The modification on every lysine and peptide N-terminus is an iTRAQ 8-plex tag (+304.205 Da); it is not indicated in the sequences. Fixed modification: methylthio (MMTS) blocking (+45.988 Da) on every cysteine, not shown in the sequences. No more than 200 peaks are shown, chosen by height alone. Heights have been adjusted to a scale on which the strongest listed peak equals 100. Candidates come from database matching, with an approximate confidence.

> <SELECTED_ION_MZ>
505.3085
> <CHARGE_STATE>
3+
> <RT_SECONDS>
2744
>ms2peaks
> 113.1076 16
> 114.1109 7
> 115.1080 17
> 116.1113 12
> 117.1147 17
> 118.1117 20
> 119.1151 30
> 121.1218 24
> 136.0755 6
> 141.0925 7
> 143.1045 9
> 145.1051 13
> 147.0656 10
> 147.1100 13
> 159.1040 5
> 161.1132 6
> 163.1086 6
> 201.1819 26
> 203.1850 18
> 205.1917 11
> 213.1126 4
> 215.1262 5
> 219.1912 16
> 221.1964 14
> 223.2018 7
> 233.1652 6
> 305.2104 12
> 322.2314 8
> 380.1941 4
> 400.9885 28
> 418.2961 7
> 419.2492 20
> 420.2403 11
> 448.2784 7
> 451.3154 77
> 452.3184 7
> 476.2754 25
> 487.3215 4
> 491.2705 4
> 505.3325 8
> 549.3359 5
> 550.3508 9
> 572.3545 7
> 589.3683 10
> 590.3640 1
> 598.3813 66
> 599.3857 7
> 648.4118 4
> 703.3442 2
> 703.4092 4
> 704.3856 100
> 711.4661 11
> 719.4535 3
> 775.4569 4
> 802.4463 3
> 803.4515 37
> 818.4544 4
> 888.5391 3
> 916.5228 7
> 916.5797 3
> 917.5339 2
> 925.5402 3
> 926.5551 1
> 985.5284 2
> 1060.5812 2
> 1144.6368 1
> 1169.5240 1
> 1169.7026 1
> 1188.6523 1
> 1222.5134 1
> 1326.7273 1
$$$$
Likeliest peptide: NGLDVLFK [0.99]
Modified residues: only the fixed ones; Calculated monoisotopic mass: 1512.9125 Da; Share of listed intensity explained: 63%; Bond coverage: 7 of 7; Taxon: Homo sapiens
Labelled peaks: 451.3154: y1, 598.3813: y2, 711.4661: y3, 419.2492: b1, 476.2754: b2, 589.3683: b3, 704.3856: b4, 803.4515: b5, 916.5228: b6, 448.2784: a2, 775.4569: a5, 888.5391: a6, 305.2104: whole tag, 113.1076: reporter ion, 114.1109: reporter ion, 115.1080: reporter ion, 116.1113: reporter ion, 117.1147: reporter ion, 118.1117: reporter ion, 119.1151: reporter ion, 121.1218: reporter ion, 452.3184: y1 M+1, 599.3857: y2 M+1, 917.5339: b6 M+1

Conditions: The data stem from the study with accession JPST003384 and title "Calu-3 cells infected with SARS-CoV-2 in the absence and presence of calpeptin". The sample is from Homo sapiens. Experimental condition: strain: Calu-3; material: cells. Enzyme: trypsin. Instrument | TripleTOF 5600.